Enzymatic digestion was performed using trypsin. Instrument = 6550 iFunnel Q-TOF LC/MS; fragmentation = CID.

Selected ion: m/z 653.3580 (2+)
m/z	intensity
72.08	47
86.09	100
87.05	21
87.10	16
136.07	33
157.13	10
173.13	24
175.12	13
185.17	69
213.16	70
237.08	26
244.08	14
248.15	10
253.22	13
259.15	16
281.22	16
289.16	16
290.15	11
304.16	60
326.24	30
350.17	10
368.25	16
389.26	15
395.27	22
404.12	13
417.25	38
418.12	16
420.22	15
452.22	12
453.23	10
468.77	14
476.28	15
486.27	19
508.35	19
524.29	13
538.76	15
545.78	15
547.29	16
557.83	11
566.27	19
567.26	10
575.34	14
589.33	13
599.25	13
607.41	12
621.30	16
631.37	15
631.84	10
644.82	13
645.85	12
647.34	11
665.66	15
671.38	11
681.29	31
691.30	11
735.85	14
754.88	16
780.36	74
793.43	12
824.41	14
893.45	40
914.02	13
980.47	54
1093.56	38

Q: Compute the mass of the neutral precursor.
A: From (m/z − 1.00728) × 2 we get 1304.701 Da.

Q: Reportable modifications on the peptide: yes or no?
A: None.

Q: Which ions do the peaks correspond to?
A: 72.08 = V immonium; 86.09 = L/I immonium; 87.05 = N immonium; 87.10 = L/I immonium isotope; 136.07 = Y immonium; 175.12 = y1; 185.17 = a2; 213.16 = b2; 289.16 = y2; 326.24 = b3; 395.27 = b4-18; 452.22 = y3; 508.35 = b5-18; 547.29 = y9^2; 566.27 = y4; 607.41 = b6-18; 681.29 = y5; 780.36 = y6; 893.45 = y7; 980.47 = y8; 1093.56 = y9

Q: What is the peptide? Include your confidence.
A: VLLSIVDNYNR
Confidence in the match: 90%

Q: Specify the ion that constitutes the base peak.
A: m/z 86.09: L/I immonium, the immonium ion of leucine or isoleucine.

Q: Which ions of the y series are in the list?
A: y1, y2, y3, y4, y5, y6, y7, y8 and y9.